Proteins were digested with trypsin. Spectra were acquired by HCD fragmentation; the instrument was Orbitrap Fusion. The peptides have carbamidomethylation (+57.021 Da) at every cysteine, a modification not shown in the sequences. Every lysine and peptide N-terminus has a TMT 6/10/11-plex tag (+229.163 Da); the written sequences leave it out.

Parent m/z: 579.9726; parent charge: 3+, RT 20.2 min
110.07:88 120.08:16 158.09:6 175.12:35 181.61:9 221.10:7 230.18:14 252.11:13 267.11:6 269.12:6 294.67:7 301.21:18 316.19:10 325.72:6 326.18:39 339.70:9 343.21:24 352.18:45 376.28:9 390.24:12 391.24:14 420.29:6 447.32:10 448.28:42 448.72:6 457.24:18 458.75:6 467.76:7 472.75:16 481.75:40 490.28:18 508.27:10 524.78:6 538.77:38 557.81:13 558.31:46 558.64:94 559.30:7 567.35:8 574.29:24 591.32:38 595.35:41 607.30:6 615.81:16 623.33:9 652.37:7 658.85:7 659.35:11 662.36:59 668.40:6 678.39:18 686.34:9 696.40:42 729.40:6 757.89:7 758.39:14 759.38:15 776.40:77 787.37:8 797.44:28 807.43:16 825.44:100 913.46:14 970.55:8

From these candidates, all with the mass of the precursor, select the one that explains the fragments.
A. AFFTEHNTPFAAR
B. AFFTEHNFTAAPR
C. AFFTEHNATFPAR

Option C.

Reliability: 99%
Fragment assignments: y1 +R 175.12, y3 +PA 343.21, y4 +F 490.28, y5 +T 591.32, y6 +A 662.36, y7 +N 776.40, y8 +H 913.46, y8^2 457.24, b1 +A 301.21, b2 +F 448.28, b3 +F 595.35, b4 +T 696.40, b5 +E 825.44, b6^2 +H 481.75, b7^2 +N 538.77, b8^2 +A 574.29, y1-NH3 158.09, y3-NH3 326.18, y7-H2O 758.39, y7-NH3 759.38, y8-NH3^2 448.72, b4-H2O 678.39, b5-H2O 807.43, b6-H2O^2 472.75, b9-H2O^2 615.81, a2 420.29, a3 567.35, a4 668.40, a5 797.44, int HN 252.11, int EH 267.11, Imm-H 110.07, Imm-F 120.08